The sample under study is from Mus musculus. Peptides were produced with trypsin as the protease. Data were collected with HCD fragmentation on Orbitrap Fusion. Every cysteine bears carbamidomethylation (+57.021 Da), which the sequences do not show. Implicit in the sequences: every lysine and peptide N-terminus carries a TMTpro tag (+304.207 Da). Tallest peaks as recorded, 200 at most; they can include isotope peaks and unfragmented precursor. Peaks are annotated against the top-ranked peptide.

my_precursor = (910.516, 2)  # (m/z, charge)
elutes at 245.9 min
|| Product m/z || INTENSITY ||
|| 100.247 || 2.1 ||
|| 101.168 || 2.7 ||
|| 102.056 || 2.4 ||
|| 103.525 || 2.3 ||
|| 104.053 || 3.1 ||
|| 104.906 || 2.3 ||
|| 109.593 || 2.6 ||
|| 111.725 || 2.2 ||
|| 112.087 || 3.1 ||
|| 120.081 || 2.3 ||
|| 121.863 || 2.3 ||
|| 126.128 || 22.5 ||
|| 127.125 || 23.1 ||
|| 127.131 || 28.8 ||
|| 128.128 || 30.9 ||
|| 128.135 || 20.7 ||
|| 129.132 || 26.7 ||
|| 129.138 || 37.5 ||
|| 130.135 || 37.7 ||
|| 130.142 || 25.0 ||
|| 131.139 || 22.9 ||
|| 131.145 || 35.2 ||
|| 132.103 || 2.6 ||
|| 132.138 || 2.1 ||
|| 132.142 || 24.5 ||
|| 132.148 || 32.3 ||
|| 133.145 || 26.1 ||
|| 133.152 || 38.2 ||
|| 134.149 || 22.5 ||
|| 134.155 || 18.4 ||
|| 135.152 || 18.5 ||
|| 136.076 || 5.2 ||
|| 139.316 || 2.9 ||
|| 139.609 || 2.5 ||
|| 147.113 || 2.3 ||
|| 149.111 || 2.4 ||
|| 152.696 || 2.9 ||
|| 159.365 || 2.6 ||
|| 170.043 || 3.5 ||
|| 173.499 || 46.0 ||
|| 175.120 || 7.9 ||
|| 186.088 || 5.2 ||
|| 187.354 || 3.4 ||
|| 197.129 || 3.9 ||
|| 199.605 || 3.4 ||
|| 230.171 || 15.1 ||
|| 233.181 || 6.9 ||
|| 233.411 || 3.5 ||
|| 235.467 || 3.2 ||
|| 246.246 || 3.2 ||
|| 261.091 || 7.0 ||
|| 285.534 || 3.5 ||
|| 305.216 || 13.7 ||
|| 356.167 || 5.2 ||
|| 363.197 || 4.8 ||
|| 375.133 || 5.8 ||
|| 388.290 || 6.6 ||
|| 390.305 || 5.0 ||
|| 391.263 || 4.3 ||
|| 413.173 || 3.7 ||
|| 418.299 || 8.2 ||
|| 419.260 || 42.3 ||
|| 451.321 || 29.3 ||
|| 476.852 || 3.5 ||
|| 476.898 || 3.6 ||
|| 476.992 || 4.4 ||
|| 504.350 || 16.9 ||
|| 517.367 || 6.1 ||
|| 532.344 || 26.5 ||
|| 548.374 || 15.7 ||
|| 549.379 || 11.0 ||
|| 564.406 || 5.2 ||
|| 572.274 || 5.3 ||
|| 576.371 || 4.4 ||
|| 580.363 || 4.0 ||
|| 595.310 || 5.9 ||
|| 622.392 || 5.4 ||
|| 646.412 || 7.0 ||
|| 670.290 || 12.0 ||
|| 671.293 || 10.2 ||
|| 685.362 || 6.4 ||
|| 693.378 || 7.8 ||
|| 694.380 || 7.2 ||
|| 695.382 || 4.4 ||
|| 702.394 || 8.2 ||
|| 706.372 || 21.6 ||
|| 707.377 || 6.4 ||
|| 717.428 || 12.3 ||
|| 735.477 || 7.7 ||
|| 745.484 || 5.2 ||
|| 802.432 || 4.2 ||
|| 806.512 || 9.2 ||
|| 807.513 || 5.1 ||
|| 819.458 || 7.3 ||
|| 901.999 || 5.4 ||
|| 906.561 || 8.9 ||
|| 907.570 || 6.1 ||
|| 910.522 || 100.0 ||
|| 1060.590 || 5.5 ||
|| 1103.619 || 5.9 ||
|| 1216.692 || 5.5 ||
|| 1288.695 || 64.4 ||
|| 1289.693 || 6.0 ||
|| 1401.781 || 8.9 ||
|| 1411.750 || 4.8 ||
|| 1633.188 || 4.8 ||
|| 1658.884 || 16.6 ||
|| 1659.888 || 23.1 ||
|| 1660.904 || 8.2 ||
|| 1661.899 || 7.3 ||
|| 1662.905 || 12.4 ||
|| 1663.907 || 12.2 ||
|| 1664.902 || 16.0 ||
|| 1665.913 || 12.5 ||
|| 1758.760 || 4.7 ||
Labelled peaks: 175.120 y1 +R; 363.197 y3 +ST; 717.428 y6 +LLQ; 1060.590 y9 +TLE; 1288.695 y11 +PM; 1401.781 y12 +I; 419.260 b1 +N; 532.344 b2 +I; 1103.619 b7; 1216.692 b8 +L; 391.263 a1; 504.350 a2; 901.999 parent-NH3(2+); 910.522 parent(2+); 572.274 int PMTLE; 685.362 int PMTLEL; 102.056 imm. E; 104.053 imm. M; 112.087 imm. R-NH3; 305.216 cleaved tag; 126.128 tag reporter; 127.125 tag reporter; 127.131 tag reporter; 128.128 tag reporter; 128.135 tag reporter; 129.132 tag reporter; 129.138 tag reporter; 130.135 tag reporter; 130.142 tag reporter; 131.139 tag reporter; 131.145 tag reporter; 132.138 tag reporter; 132.142 tag reporter; 132.148 tag reporter; 133.145 tag reporter; 133.152 tag reporter; 134.149 tag reporter; 134.155 tag reporter; 135.152 tag reporter; 1289.693 y11 iso1
Best match: NIPMTLELLQSTR
How sure: 99%
Competing matches: none
PTMs: only the fixed ones; Monoisotopic mass: 1819.0198 Da; Intensity explained: 61%; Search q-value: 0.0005; Taxon: Mus musculus